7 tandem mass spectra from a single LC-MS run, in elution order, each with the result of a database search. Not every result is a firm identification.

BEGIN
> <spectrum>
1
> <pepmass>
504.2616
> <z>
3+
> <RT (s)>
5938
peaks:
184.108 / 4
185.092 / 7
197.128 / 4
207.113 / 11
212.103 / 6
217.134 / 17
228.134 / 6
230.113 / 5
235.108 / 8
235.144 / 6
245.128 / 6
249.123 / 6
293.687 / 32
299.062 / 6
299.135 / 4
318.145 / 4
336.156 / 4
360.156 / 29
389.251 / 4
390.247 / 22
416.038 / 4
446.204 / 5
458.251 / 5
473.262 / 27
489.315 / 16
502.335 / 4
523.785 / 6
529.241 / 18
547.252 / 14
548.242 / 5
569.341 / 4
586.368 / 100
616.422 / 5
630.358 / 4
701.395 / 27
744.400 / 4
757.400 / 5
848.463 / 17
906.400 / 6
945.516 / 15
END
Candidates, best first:
#1 QTSFTPFDPVSKR at M+1: secure
Calculated mass: 1508.7623 Da | Intensity explained: 82% | Taxon: Chlorobaculum tepidum
Fragment ions: y3 (390.247), y4 (489.315), y5 (586.368), y5^2 (293.687), y6 (701.395), y7 (848.463), y8 (945.516), y8^2 (473.262), y9^2 (523.785), b2 (230.113), y5-NH3 (569.341), b2-H2O (212.103), b3-H2O (299.135), b4-H2O (446.204), b5-H2O (547.252), b8-H2O (906.400), internal PV (197.128), internal SF-CO (207.113), internal PF-CO (217.134), internal SF (235.108), internal PF (245.128), internal FT (249.123), internal TSF-H2O (318.145), internal TSF (336.156), internal PFD (360.156)

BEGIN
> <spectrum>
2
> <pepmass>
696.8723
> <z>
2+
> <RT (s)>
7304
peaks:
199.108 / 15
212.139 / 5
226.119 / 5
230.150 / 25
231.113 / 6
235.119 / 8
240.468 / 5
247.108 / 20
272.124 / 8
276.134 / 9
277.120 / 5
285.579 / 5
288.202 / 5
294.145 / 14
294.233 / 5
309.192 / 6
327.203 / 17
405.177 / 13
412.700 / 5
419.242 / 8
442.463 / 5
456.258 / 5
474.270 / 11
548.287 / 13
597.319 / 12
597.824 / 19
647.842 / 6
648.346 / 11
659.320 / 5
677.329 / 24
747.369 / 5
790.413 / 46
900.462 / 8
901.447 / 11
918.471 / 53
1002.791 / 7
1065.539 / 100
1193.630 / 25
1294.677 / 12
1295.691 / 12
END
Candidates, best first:
#1 PTKFQLEEMLR at M+1: secure
Calculated mass: 1390.7279 Da | Intensity explained: 80% | Taxon: Chlorobaculum tepidum
Fragment ions: y2 (288.202), y3 (419.242), y4 (548.287), y5 (677.329), y6 (790.413), y7 (918.471), y8 (1065.539), y9 (1193.630), y9^2 (597.319), y10 (1294.677), y10^2 (647.842), b2 (199.108), b3 (327.203), b4 (474.270), y5-H2O (659.320), y7-H2O (900.462), y7-NH3 (901.447), b3-H2O (309.192), b4-H2O (456.258), internal TK-H2O (212.139), internal TK (230.150), internal FQ (276.134), y9^2+i (597.824), y10^2+i (648.346), y10+i (1295.691)

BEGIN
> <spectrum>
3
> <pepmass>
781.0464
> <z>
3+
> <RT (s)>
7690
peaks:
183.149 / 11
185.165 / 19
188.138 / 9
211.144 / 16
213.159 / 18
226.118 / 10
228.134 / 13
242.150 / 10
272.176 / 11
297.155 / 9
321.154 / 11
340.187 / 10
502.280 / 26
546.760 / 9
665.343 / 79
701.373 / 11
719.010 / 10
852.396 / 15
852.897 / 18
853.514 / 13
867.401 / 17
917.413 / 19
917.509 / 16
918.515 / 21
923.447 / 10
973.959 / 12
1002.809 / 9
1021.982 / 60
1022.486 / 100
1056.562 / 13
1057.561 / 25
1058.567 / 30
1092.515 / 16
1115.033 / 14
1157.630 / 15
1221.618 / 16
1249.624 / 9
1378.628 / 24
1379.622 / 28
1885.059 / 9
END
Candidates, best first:
#1 LGQPLELQYGQPQSDYPVMR and a sodium ion in place of a proton (+21.982 Da), position not fixed by the fragments: uncertain
Fragment ions: y4 (502.280), y5 (665.343), y7 (867.401), y9 (1092.515), y9^2 (546.760), y17^2 (1021.982), b11 (1249.624), a11 (1221.618), y17^2+i (1022.486)

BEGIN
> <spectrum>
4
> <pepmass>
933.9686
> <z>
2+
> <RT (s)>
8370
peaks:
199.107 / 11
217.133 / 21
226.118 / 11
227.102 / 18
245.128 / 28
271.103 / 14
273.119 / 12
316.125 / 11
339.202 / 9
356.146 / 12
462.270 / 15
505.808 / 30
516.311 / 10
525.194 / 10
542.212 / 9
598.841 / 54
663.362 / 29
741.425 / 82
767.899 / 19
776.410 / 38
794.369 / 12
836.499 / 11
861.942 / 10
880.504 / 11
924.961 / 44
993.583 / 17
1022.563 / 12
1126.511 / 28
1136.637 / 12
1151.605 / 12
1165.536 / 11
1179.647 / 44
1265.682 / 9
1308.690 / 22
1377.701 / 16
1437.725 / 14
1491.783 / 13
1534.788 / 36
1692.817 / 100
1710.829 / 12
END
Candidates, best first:
#1 GSGNPEEGELRPQLLDR: secure
Calculated mass: 1865.9232 Da | Error: -0.3 ppm | Intensity explained: 78% | Taxon: Chlorobaculum tepidum
Fragment ions: y4 (516.311), y6 (741.425), y8^2 (505.808), y10^2 (598.841), y11^2 (663.362), y13^2 (776.410), y15^2 (861.942), b4 (316.125), b11 (1126.511), b16 (1692.817), y2-NH3 (273.119), y7-NH3 (880.504), y8-NH3 (993.583), y10-NH3 (1179.647), y11-NH3 (1308.690), y12-NH3 (1437.725), y13-NH3 (1534.788), y13-NH3^2 (767.899), b6-NH3 (525.194), prec-H2O^2 (924.961), internal PE-CO (199.107), internal PQ (226.118), internal PE (227.102), internal PQL (339.202), internal PEE (356.146), internal PEEGE (542.212)

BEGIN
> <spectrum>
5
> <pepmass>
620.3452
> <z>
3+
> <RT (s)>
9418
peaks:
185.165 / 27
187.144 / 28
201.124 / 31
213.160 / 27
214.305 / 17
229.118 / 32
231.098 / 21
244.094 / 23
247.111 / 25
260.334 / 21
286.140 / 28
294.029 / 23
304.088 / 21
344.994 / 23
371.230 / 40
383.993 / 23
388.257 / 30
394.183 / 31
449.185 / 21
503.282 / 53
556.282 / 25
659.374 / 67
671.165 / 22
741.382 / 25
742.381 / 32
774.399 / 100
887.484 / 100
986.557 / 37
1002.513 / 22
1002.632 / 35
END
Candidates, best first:
#1 IDGIGTTTLVIDGVDQLK at M+1: probable
Calculated mass: 1857.0095 Da | Intensity explained: 64% | Taxon: Chlorobaculum tepidum
Fragment ions: y3 (388.257), y4 (503.282), y6 (659.374), y7 (774.399), y8 (887.484), y9 (986.557), b2 (229.118), b3 (286.140), y3-NH3 (371.230), b8-H2O (741.382), a2 (201.124), internal LV-CO (185.165), internal LV (213.160), internal DQ (244.094), b8-H2O+i (742.381)

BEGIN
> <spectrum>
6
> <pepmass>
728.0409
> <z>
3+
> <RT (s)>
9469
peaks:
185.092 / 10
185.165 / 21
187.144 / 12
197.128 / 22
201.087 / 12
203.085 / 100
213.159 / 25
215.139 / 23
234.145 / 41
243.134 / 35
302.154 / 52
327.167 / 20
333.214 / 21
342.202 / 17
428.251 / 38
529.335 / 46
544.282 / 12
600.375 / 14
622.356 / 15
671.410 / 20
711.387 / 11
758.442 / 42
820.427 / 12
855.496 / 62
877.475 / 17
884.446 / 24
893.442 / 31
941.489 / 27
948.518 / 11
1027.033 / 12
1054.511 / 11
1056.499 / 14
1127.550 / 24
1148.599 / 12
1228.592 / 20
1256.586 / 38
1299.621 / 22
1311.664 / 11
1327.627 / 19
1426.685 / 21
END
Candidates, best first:
#1 MAVIELVDYAEAPSAAPVVSK with a sodium ion in place of a proton (+21.982 Da) (unlocalised): probable
Taxon: Chlorobaculum tepidum
Fragment ions: y2 (234.145), y3 (333.214), y5 (529.335), y6 (600.375), y7 (671.410), y8 (758.442), y9 (855.496), y9^2 (428.251), y14 (1426.685), y17^2 (884.446), b2 (203.085), b3 (302.154), b5 (544.282), b8 (893.442), b9 (1056.499), b10 (1127.550), b11 (1256.586), b12 (1327.627), a11 (1228.592), a12 (1299.621), internal PS (185.092), internal VI-CO (185.165), internal PV (197.128), internal AE (201.087), internal VI (213.159), internal IE-CO (215.139), internal IE (243.134), internal APSA (327.167), internal VIE (342.202)

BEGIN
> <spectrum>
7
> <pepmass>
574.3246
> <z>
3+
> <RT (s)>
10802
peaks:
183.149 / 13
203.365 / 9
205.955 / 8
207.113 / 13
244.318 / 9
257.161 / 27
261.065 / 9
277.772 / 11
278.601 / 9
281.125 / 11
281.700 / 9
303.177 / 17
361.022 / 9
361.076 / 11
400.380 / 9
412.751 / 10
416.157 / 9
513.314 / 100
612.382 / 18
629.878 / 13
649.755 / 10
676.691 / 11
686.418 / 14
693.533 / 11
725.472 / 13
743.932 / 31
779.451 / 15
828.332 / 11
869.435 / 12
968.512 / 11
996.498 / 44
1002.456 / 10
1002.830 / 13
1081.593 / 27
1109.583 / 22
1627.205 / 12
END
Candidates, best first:
#1 YADLIGELVIVPIAGR + a sodium ion in place of a proton (+21.982 Da) (site open): probable
Taxon: Chlorobaculum tepidum
Fragment ions: y3 (303.177), y5 (513.314), y5^2 (257.161), y6 (612.382), y7 (725.472), y12^2 (629.878), y13^2 (686.418), y14^2 (743.932), y15^2 (779.451), b9 (996.498), b10 (1109.583), a2 (207.113), a10 (1081.593)

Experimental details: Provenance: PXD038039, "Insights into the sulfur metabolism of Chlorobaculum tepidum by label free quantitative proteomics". The sample was prepared from Chlorobaculum tepidum TLS. Conditions of this sample: material: whole cell lysate; time: 40 hours post incubation. Protease: trypsin. Note that fragmentation was by HCD.